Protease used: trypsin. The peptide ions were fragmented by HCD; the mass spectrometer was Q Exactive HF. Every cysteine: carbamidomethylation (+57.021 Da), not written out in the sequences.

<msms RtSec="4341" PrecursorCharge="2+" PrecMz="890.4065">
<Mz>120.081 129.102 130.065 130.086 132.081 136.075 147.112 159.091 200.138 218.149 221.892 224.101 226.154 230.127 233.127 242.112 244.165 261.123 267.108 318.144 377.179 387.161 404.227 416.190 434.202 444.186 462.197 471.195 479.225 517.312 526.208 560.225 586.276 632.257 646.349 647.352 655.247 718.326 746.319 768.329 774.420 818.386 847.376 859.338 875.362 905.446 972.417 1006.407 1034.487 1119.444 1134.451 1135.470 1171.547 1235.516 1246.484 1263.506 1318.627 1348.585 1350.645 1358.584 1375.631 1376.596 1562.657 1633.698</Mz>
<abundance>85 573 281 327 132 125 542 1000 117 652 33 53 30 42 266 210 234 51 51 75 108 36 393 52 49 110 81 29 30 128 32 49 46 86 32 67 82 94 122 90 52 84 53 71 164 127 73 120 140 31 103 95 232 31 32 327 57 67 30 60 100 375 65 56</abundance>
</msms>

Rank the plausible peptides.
{"SGPYGFHEMQELWAK": "almost certain"}

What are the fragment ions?
120.081 Imm-F, 129.102 y1-H2O, 130.086 y1-NH3, 136.075 Imm-Y, 147.112 y1, 159.091 Imm-W, 200.138 y2-H2O, 218.149 y2, 224.101 b3-H2O, 233.127 internal-PY-CO, 242.112 b3, 261.123 internal-PY, 267.108 internal-HE, 318.144 internal-GPY, 387.161 b4-H2O, 404.227 y3, 434.202 a5, 444.186 b5-H2O, 462.197 b5, 471.195 internal-GFHE, 517.312 y4, 526.208 internal-HEMQ, 586.276 y9++, 632.257 b11++, 646.349 y5, 718.326 a7, 746.319 b7, 774.420 y6, 818.386 y13++, 875.362 b8, 905.446 y7, 1006.407 b9, 1034.487 y8, 1134.451 b10, 1171.547 y9, 1235.516 a11, 1246.484 b11-NH3, 1263.506 b11, 1318.627 y10, 1348.585 a12, 1358.584 b12-H2O, 1375.631 y11, 1376.596 b12, 1562.657 b13, 1633.698 b14

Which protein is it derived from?
DnaJ heat shock protein family (Hsp40) member C13 (Dnajc13, D4AFX7), residues 991 to 1005.

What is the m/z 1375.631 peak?
The ion observed at m/z 1375.631 is y11. It represents the last 11 residues (GFHEMQELWAK), charge 1+.